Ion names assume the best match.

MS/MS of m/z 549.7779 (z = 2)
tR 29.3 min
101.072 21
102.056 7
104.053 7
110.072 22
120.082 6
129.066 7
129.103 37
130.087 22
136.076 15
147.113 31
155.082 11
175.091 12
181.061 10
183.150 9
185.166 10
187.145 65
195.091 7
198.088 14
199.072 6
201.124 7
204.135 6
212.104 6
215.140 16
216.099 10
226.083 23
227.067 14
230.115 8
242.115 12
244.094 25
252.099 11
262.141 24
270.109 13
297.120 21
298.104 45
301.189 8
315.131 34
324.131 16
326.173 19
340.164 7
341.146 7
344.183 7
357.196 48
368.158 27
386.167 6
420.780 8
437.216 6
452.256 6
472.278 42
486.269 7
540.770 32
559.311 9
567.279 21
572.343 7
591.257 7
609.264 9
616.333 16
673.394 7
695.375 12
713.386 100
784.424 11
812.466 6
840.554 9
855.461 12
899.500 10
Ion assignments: {"147.113": "y1 +K", "262.141": "y2 +D", "472.278": "y4 +PL", "559.311": "y5 +S", "616.333": "y6 +G", "713.386": "y7 +P", "357.196": "y7²⁺", "784.424": "y8 +A", "855.461": "y9 +A", "244.094": "b2 +QD", "315.131": "b3 +A", "386.167": "b4 +A", "129.103": "y1-H2O", "130.087": "y1-NH3", "695.375": "y7-H2O", "226.083": "b2-H2O", "227.067": "b2-NH3", "297.120": "b3-H2O", "298.104": "b3-NH3", "368.158": "b4-H2O", "609.264": "b7-H2O", "101.072": "a1", "216.099": "a2", "540.770": "precursor-H2O²⁺", "155.082": "internal PG", "242.115": "internal PGS", "326.173": "internal PLD", "567.279": "internal PGSPLD"}
Suggested sequence: QDAAPGSPLDK [99%]
Formula: C46H75N13O18
Theoretical neutral mass: 1097.5353 Da
Share of listed intensity explained: 65%
Backbone bonds with an ion: 8 of 10
Source protein: Hydroxymethylglutaryl-CoA synthase, mitochondrial (HMGCS2, P54868)
Measured neutral mass: 1097.541 Da
Order not shown by the fragments: Q1-D2, P8-L9

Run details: This one is from Homo sapiens. Sample details: method: Q Exactive, LC-MS/MS. Fragmentation type: HCD.